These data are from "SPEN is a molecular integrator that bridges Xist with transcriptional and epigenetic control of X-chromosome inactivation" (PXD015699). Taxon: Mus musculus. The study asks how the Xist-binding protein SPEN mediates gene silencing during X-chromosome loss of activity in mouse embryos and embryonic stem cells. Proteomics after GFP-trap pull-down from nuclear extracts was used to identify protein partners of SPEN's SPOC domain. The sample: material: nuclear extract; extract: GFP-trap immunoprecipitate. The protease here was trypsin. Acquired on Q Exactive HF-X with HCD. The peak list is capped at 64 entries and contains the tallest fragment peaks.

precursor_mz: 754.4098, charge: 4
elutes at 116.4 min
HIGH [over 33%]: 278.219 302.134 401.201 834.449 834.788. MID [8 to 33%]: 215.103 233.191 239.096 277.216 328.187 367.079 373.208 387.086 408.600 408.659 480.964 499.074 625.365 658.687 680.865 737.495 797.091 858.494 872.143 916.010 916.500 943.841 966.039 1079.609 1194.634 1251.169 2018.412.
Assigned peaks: 680.87 y12^2 | 858.49 y15^2 | 916.01 y16^2 | 1079.61 y19^2 | 1194.63 y21^2 | 1251.17 y22^2 | 834.45 y22^3 | 872.14 y23^3 | 302.13 b3 | 401.20 b4 | 373.21 a4 | 215.10 internal VD | 328.19 internal DVI | 834.79 y22^3 13C
Sequences that fit:
  SVDVILDDDLVDKVKPGDRIQVVGTYR 90%
Calculated monoisotopic mass: 3013.6084 Da
Precursor mass error: +0.6 ppm
Backbone bonds with an ion: 8 of 26
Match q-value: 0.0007
Protein: DNA replication licensing factor MCM3 (Mcm3, P25206)
Species: Mus musculus
Observed mass: 3013.610 Da
Order not fixed by the main ion series: S1-D3, D9-V11, K13-K15, P16-R27